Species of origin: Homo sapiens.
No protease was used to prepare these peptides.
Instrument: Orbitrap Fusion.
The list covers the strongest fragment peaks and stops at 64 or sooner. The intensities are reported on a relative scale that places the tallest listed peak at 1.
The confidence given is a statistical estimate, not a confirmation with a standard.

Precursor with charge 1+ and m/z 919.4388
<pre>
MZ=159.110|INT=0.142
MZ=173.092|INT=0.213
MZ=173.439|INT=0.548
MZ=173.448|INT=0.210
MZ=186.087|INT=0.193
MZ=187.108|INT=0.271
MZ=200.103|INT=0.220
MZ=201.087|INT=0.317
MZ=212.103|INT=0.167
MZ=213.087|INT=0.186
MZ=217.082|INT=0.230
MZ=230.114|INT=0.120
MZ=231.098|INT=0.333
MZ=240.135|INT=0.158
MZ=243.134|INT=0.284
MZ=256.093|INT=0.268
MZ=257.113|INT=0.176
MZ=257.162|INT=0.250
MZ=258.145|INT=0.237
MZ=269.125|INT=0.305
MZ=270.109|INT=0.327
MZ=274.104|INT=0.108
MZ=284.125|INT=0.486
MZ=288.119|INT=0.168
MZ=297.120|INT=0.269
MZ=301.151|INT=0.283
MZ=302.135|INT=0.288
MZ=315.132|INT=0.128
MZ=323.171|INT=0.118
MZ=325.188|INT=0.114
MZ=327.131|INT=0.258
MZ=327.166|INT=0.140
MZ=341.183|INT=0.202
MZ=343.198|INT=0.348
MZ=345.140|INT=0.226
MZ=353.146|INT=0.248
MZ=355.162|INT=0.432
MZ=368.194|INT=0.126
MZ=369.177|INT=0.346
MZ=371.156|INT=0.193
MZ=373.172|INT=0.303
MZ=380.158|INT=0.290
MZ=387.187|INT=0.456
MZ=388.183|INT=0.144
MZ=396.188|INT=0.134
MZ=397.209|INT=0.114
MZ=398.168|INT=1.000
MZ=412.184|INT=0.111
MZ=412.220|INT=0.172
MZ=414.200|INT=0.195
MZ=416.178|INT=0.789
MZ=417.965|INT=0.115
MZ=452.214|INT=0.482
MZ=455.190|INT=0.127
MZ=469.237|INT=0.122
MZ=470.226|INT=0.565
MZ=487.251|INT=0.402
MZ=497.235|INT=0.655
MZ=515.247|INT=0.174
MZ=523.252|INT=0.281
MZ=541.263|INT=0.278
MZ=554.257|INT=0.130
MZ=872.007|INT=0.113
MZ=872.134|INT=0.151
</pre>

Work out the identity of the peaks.
ion	m/z
b2 +TE	231.098
b3 +G	288.119
b4 +G	345.140
b5 +A	416.178
b6 +V	515.247
y2-H2O	243.134
y4-H2O	387.187
b5-H2O	398.168
b6-H2O	497.235
b7-H2O	554.257
a5	388.183
a6	487.251
GGA internal	186.087
GSE-H2O internal	256.093
GSE internal	274.104
EGGA internal	315.132
VGSE internal	373.172

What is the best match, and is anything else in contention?
- TEGGAVGSEI (confidence 0.99)

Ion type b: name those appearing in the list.
b2, b3, b4, b5 and b6.

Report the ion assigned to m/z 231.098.
m/z 231.098 represents b2, namely the first 2 residues (TE), charge 1+.

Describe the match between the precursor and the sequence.
Using the theoretical m/z of 919.4367, one obtains an error of +2.3 ppm.